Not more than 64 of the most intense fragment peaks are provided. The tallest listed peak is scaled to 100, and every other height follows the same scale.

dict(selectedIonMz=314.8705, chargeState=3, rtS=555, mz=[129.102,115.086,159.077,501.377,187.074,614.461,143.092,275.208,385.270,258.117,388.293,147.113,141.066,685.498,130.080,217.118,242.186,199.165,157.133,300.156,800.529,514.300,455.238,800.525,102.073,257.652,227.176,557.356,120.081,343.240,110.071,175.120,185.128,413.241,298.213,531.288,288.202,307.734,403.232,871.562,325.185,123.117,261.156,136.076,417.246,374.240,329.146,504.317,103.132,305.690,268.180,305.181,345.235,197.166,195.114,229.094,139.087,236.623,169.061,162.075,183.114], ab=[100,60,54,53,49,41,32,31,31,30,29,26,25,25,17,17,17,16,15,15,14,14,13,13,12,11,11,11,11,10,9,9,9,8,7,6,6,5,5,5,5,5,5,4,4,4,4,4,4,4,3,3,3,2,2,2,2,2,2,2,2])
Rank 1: NDVILLKK (likely) or QAELLLKK (long shot)
The evidence is split between these peptides.
Identified fragments under the best match:
- y1, 147.113
- y2, 275.208
- y3, 388.293
- y4, 501.377
- y5, 614.461
- y5(2+), 307.734
- b3, 329.146
- y1-H2O, 129.102

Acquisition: The peptides come from proteins digested with trypsin.